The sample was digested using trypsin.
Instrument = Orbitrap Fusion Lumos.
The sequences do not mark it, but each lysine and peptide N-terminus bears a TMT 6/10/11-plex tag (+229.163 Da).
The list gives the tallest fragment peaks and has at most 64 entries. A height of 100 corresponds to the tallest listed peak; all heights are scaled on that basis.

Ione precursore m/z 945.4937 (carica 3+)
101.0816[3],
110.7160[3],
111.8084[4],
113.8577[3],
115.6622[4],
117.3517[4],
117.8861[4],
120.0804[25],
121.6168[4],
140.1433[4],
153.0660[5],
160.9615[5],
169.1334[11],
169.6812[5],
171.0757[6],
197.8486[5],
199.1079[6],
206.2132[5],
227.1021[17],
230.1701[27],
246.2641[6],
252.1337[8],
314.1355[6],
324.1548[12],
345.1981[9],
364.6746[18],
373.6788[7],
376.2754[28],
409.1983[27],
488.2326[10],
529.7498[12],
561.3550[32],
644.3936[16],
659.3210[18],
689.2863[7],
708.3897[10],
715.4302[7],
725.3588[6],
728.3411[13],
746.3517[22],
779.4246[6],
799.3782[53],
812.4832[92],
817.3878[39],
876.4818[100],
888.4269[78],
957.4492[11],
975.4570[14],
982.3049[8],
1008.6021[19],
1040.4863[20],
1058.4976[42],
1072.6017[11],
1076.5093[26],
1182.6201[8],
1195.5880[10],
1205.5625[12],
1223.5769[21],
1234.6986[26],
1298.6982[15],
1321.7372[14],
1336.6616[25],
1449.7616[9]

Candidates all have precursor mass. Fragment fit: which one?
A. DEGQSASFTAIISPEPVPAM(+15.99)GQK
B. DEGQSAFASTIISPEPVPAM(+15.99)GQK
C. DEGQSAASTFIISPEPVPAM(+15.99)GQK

Answer C: DEGQSAASTFIISPEPVPAM(+15.99)GQK.

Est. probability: 0.99
Labelled peaks: y1 at 376.2754, y3 at 561.3550, y4 at 708.3897, y5 at 779.4246, y6 at 876.4818, y8 at 1072.6017, y10 at 1298.6982, b1 at 345.1981, b4 at 659.3210, b5 at 746.3517, b6 at 817.3878, b7 at 888.4269, b8 at 975.4570, b9 at 1076.5093, b10 at 1223.5769, b11 at 1336.6616, y4-CH4SO at 644.3936, y5-CH4SO at 715.4302, y6-CH4SO at 812.4832, y8-CH4SO at 1008.6021, y10-CH4SO at 1234.6986, y11-CH4SO at 1321.7372, b5-H2O at 728.3411, b6-H2O at 799.3782, b8-H2O at 957.4492, b9-H2O at 1058.4976, b10-H2O at 1205.5625, a10 at 1195.5880, int. PE-CO at 199.1079, int. PE at 227.1021, int. SPE at 314.1355, int. PEP at 324.1548, imm. F at 120.0804, tag ion at 230.1701